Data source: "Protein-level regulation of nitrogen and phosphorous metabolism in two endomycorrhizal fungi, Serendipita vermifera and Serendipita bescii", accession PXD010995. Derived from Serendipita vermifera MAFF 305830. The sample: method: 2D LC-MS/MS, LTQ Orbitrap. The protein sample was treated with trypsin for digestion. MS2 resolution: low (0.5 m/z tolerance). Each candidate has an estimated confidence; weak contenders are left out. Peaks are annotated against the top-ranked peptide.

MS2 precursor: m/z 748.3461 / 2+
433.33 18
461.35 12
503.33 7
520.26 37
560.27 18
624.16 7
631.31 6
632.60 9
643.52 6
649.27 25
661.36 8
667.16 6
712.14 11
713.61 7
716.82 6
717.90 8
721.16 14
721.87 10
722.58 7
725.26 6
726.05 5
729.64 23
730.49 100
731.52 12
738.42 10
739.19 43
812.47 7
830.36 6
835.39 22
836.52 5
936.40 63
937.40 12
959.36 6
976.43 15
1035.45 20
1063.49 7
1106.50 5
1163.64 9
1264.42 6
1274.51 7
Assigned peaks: 433.33 y(4); 461.35 b(5); 503.33 y(5)-NH3; 520.26 y(5); 560.27 b(6); 631.31 y(6)-H2O; 649.27 y(6); 661.36 b(7); 739.19 parent-H2O^2+; 830.36 b(8)-NH3; 835.39 y(7); 836.52 y(7) isotope; 936.40 y(8); 937.40 y(8) isotope; 976.43 b(9); 1035.45 y(9); 1063.49 b(10); 1106.50 y(10); 1163.64 y(11)
Candidates:
* [Carbamidomethyl]-SSTGAVTWESGSNR [more likely than not, 70%]
Precursor neutral mass: 1494.678 Da